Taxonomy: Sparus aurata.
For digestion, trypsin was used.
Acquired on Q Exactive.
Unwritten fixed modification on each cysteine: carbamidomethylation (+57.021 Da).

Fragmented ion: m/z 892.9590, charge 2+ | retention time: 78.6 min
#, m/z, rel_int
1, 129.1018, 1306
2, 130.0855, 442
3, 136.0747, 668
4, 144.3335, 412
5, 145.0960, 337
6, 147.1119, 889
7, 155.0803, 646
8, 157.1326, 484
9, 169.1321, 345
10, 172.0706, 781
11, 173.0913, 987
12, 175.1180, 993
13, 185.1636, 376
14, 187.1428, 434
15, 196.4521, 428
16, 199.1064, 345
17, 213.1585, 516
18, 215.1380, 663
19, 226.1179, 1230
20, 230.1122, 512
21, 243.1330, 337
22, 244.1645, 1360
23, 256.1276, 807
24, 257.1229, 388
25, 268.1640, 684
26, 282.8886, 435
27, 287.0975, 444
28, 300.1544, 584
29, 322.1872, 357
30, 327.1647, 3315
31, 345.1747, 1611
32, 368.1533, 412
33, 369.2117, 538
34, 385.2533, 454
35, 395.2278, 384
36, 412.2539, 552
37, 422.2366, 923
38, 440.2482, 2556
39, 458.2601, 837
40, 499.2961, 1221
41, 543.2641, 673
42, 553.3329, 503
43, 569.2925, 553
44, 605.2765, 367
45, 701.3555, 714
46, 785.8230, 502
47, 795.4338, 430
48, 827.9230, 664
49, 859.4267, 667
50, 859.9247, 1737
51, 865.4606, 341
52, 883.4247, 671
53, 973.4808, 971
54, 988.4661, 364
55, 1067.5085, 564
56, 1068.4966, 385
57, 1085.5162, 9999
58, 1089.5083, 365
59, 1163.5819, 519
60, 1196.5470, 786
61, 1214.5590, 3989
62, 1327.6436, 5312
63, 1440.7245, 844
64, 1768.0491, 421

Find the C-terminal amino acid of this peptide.
R, arginine.

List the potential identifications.
ATATIIEPTGESDNPLR (99%)

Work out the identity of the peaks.
1085.5162: y10, 1327.6436: y12, 1214.5590: y11, 327.1647: b4-H2O, 440.2482: b5-H2O, 345.1747: b4, 226.1179: b3-H2O, 499.2961: y4, 175.1180: y1, 173.0913: b2, 1440.7245: y13, 458.2601: b5, 256.1276: PTG internal, 1196.5470: y11-H2O, 701.3555: y6, 543.2641: y10^2, 215.1380: TI internal, 155.0803: b2-H2O, 1067.5085: y10-H2O, 553.3329: b6-H2O, 385.2533: y3, 187.1428: TI-CO internal, 1068.4966: y10-NH3, 988.4661: y9, 199.1064: PT internal, 145.0960: a2, 243.1330: IE internal

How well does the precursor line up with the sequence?
Against the calculated m/z of 892.9549, the error is +4.6 ppm.

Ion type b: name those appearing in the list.
b2, b4 and b5.